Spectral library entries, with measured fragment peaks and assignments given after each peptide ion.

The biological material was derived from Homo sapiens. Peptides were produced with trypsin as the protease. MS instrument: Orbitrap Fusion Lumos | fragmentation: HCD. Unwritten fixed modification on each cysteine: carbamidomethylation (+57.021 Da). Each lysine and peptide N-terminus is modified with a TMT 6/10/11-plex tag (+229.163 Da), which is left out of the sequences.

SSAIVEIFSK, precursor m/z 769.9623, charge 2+
> 110.07: 22%
> 120.08: 16% [Imm-F]
> 136.08: 10%
> 143.12: 6%
> 148.83: 17%
> 173.15: 8%
> 175.12: 9%
> 178.32: 19%
> 183.11: 5%
> 201.12: 7% [int VE-CO]
> 229.12: 6% [int VE]
> 230.15: 6%
> 230.17: 100% [tag ion]
> 248.18: 52%
> 286.14: 6%
> 289.21: 8% [a1+]
> 301.21: 6%
> 317.20: 14% [b1+]
> 372.25: 22%
> 376.28: 28% [y1+]
> 404.23: 22% [b2+]
> 443.28: 48%
> 447.28: 15% [a3+]
> 457.21: 6%
> 463.31: 33% [y2+]
> 474.24: 23%
> 475.27: 66% [b3+]
> 556.36: 15%
> 560.36: 16% [a4+]
> 588.36: 66% [b4+]
> 589.26: 8%
> 610.38: 49% [y3+]
> 613.39: 35%
> 659.44: 5%
> 687.42: 41% [b5+]
> 703.31: 8%
> 723.46: 33% [y4+]
> 760.96: 16% [precursor-H2O++]
> 774.36: 9%
> 783.51: 5%
> 788.47: 7% [a6+]
> 789.43: 5%
> 797.40: 5%
> 816.46: 85% [b6+]
> 841.50: 14%
> 845.48: 6%
> 852.50: 39% [y5+]
> 883.99: 5%
> 887.44: 5%
> 889.48: 6%
> 928.56: 5%
> 929.55: 39% [b7+]
> 945.51: 5%
> 951.57: 44% [y6+]
> 1001.54: 6%
> 1064.65: 16% [y7+]
> 1076.61: 17% [b8+]
> 1135.69: 12% [y8+]
> 1163.64: 7% [b9+]
> 1222.73: 12% [y9+]
> 1309.76: 6%
> 1381.78: 20%
> 1382.79: 23%
> 1383.80: 38%
How sure: 99%

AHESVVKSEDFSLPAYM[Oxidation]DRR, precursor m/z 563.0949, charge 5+
> 110.07: 31% [Imm-H]
> 120.08: 33% [Imm-F]
> 136.08: 18% [Imm-Y]
> 166.11: 55% [y2++]
> 175.12: 30% [y1+]
> 205.64: 58%
> 219.64: 39% [b2++]
> 230.17: 80% [tag ion]
> 270.16: 14%
> 284.16: 50% [b3++]
> 301.21: 38% [b1+]
> 304.67: 13%
> 313.68: 12%
> 318.67: 65% [b4-H2O++]
> 327.67: 100% [b4++]
> 331.22: 33% [y2+]
> 354.21: 22%
> 363.21: 24%
> 368.20: 27% [b5-H2O++]
> 376.28: 28%
> 377.21: 16% [b5++]
> 386.26: 20%
> 403.92: 20% [b7+++]
> 410.27: 18% [a2+]
> 430.72: 55% [y7-CH4SO++]
> 438.27: 98% [b2+]
> 450.26: 16%
> 457.33: 15% [int VK]
> 462.72: 29% [y7++]
> 464.27: 18%
> 504.33: 14%
> 514.28: 13% [b10+++]
> 530.78: 18%
> 535.34: 19%
> 543.30: 22%
> 567.31: 17% [b3+]
> 604.31: 36%
> 605.37: 15% [b7++]
> 620.35: 13%
> 632.67: 29%
> 636.32: 31%
> 636.81: 16%
> 654.00: 19% [y14+++]
> 654.34: 49% [b4+]
> 661.83: 23% [y11-CH4SO++]
> 665.69: 36%
> 685.83: 23%
> 687.02: 17% [y15+++]
> 689.37: 22% [int KSED]
> 691.38: 25%
> 693.83: 13% [y11++]
> 697.88: 14%
> 698.71: 20%
> 727.72: 28%
> 749.38: 17%
> 751.41: 14%
> 753.41: 16% [b5+]
> 769.87: 24%
> 770.41: 16%
> 770.92: 31% [b10++]
> 788.43: 20%
> 843.41: 22%
> 860.44: 14% [y7-CH4SO+]
> 878.97: 14% [b12-H2O++]
How sure: 99%

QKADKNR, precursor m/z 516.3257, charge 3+
> 155.13: 5%
> 156.12: 5%
> 157.13: 4%
> 158.13: 2%
> 173.15: 4%
> 175.12: 13% [y1+]
> 175.16: 4%
> 178.33: 11%
> 230.17: 27% [tag ion]
> 323.71: 30% [y3++]
> 358.23: 5% [b1+]
> 372.72: 3% [y4-NH3++]
> 435.81: 4%
> 451.28: 17% [b4++]
> 458.29: 5%
> 463.96: 10%
> 464.29: 33%
> 484.32: 4%
> 490.31: 3%
> 491.30: 2%
> 492.30: 3%
> 496.32: 26%
> 502.32: 8%
> 504.65: 4%
> 504.98: 4%
> 510.32: 21% [precursor-H2O+++]
> 510.65: 96% [precursor-NH3+++]
> 550.84: 3%
> 551.34: 5%
> 590.81: 3%
> 595.38: 4% [y6++]
> 608.36: 3%
> 616.87: 4%
> 617.37: 6%
> 629.39: 3% [y3-NH3+]
> 629.91: 4% [b5++]
> 638.34: 3%
> 644.33: 2%
> 646.42: 13% [y3+]
> 650.89: 4%
> 659.40: 9%
> 665.41: 4%
> 665.91: 7%
> 672.93: 3%
> 678.40: 4%
> 686.41: 10%
> 686.92: 33%
> 694.93: 17%
> 695.43: 79%
> 695.93: 100%
> 703.38: 3%
> 709.91: 3%
> 710.42: 4%
> 744.43: 4%
> 745.42: 4%
> 747.44: 3%
> 901.55: 23% [b4+]
> 1215.71: 4%
> 1216.70: 4%
> 1230.71: 3%
> 1232.72: 9%
> 1234.72: 8%
> 1236.73: 6%
> 1238.73: 5%
How sure: 95%

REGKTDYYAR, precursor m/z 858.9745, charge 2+
> 110.85: 2%
> 116.04: 2%
> 143.59: 2%
> 146.06: 2%
> 155.52: 2%
> 173.15: 3%
> 175.12: 17% [y1+]
> 175.16: 2%
> 178.33: 23%
> 212.31: 2%
> 230.17: 7% [tag ion]
> 246.15: 3% [y2+]
> 344.25: 6%
> 386.27: 4% [b1+]
> 515.32: 4% [b2+]
> 564.33: 3% [b6-H2O++]
> 572.28: 45% [y4+]
> 573.34: 14% [b6++]
> 597.87: 3%
> 654.87: 4% [b7++]
> 727.88: 4% [b8-NH3++]
> 736.39: 4% [b8++]
> 758.92: 3%
> 763.40: 3% [b9-NH3++]
> 771.91: 12% [b9++]
> 780.43: 4%
> 780.92: 20%
> 781.91: 4%
> 819.95: 4%
> 820.44: 4%
> 828.46: 4%
> 828.96: 27%
> 836.96: 12%
> 837.96: 14%
> 841.46: 6%
> 841.95: 8%
> 849.97: 32% [precursor-H2O++]
> 850.46: 100% [precursor-NH3++]
> 892.77: 3%
> 1101.67: 3%
> 1128.65: 11% [b6-NH3+]
> 1145.67: 37% [b6+]
> 1202.63: 8% [y8+]
> 1313.65: 3% [y9-H2O+]
> 1331.67: 3% [y9+]
> 1514.83: 5% [a9+]
> 1542.82: 10% [b9+]
> 1559.86: 4%
> 1560.82: 4%
How sure: 99%